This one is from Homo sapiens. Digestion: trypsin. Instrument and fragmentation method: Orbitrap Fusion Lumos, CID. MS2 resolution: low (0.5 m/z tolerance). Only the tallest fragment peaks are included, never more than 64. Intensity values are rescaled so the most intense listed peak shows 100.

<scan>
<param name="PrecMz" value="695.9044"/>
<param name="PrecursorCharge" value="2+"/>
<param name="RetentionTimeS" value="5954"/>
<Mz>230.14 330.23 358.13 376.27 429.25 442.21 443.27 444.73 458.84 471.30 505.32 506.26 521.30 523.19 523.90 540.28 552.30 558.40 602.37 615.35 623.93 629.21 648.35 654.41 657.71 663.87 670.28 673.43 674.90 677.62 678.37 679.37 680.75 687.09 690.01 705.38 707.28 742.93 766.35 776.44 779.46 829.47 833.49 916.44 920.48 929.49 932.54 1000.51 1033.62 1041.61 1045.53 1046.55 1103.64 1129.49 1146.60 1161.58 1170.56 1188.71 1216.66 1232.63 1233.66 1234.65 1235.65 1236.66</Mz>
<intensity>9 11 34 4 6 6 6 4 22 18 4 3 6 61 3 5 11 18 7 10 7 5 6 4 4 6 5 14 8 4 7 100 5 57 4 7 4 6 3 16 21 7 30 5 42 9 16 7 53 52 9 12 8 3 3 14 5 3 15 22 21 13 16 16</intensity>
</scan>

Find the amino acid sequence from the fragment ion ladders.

The precursor's neutral mass is 1389.794 Da, given m/z 695.9044 and charge 2+.

Reading the y ions from the C-terminus, with water plus a proton (19.018) as the start:
y 615.35: +596.33 = an unresolved gap
y 833.49: +218.14 = a mass that would fit A + F, or A + M(+15.99), or M + S
y 920.48: +86.99 = S
y 1033.62: +113.14 = L/I
What remains between the final y ion and the whole peptide (MH+)? 357.18 = Q with the terminal +229.16

The b-ion series, read from the N-terminus, with a start of 1.007 (one proton):
b1 358.13: +357.12 = Q with the terminal +229.16
b2 471.30: +113.17 = L/I
b4 705.38: +234.08 = a mass that would fit A + Y, or F + S, or H + P, or M(+15.99) + S
b5 776.44: +71.06 = A
b 932.54: +156.10 = a mass that would fit R, or G + V
b 1046.55: +114.01 = N
b 1103.64: +57.09 = G
b 1216.66: +113.02 = L/I
Interval from the last b ion to the full peptide (MH+ less H2O): 156.13 = R

Given the precursor mass, the b ion at 705.38 and the y ion at 833.49 break bonds that are 147.06 apart: F

Reading, N- to C-terminus: [TMT6plex]-QLSFA[156.10 Da]NGLR (unresolved stretches are given as masses). L = Leu or Ile.

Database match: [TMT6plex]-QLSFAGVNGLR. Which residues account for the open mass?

GV weighs 156.090, for the gap of 156.10.
Calculated mass 1389.793 Da; observed 1389.794 Da.

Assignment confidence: firm, 99%
Peaks accounted for: 615.35 is y6, 833.49 is y8, 920.48 is y9, 1033.62 is y10, 358.13 is b1, 471.30 is b2, 705.38 is b4, 776.44 is b5, 932.54 is b7, 1046.55 is b8, 1103.64 is b9, 1216.66 is b10, 442.21 is y4-NH3, 330.23 is a1, 443.27 is a2, 1188.71 is a10, 558.40 is b3 or y5, 687.09 is p-H2O(2+)